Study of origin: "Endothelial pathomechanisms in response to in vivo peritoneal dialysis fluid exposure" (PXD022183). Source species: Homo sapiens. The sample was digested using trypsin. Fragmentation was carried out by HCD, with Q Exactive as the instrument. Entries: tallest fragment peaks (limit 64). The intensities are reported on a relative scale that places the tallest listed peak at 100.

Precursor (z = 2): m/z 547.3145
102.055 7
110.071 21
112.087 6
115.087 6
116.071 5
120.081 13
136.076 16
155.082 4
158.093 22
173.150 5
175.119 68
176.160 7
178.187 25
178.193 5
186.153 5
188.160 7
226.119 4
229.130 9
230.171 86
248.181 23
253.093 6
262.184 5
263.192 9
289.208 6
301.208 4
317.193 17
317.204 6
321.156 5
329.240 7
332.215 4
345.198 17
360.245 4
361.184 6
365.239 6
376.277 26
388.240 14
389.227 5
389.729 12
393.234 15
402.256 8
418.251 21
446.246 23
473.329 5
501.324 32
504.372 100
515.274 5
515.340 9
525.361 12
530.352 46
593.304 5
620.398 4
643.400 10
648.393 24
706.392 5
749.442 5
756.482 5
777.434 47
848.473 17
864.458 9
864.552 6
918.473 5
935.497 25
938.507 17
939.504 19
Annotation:
- 230.171: intact tag
- 175.119: y1
- 777.434: b5
- 501.324: b3
- 648.393: b4
- 158.093: y1-NH3
- 848.473: b6
- 317.193: y3
- 388.240: b2
- 120.081: immonium F
- 229.130: y2-NH3
- 102.055: immonium E
- 317.204: b1
- 112.087: immonium R-NH3
- 289.208: a1
- 749.442: a5
- 473.329: a3
- 706.392: y6
- 593.304: y5
- 360.245: a2
- 620.398: a4
Potential peptides: {"(+229.16)-SALFEAAR": "very strong, 99%"}
Molecular formula: C46[13C]4H81N12[15N]O14; Theoretical neutral mass: 1092.6130 Da; Mass error: +1.3 ppm; Matched intensity: 41%; Backbone bonds with an ion: 7 of 7; Species: Homo sapiens; Precursor neutral mass: 1092.614 Da; Order not shown by the fragments: none